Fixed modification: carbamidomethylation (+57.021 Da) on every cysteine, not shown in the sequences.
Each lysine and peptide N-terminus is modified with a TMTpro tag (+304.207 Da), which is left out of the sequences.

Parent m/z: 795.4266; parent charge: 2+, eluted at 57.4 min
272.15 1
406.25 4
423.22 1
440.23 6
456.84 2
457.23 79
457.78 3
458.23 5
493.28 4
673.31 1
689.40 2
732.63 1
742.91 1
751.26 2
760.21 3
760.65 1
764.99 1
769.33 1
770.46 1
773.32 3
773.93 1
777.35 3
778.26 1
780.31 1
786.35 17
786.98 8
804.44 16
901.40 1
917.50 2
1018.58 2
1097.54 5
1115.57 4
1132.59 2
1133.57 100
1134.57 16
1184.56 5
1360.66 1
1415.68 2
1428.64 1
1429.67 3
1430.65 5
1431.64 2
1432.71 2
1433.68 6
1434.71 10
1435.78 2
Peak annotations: 406.25 = b1 | 440.23 = y4-NH3 | 457.23 = y4 | 493.28 = b2 | 689.40 = b4 | 804.44 = b5 | 917.50 = b6 | 1018.58 = b7 | 1097.54 = y10 | 1115.57 = b8-H2O | 1133.57 = b8 | 1134.57 = b8 M+1 | 1184.56 = y11 | 1415.68 = b11
Match: TSPVDITDPANR
Confidence: 0.99
Competing matches: none in contention
Modifications: only the fixed ones; Monoisotopic mass: 1588.8381 Da; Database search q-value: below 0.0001; Protein: Ring canal kelch-like protein (KY5_0169, A0A291Q108); Species: Streptomyces formicae; Observed mass: 1588.839 Da; Residues whose order the peaks leave open: P3-V4, P9-N11

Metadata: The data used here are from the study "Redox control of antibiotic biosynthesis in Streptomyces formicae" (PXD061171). The sample material stems from Streptomyces formicae. Peptides were produced with trypsin as the protease. The measurements used Orbitrap Eclipse as the mass spectrometer and CID for fragmentation. Fragment masses are of low resolution, good to about 0.5 m/z.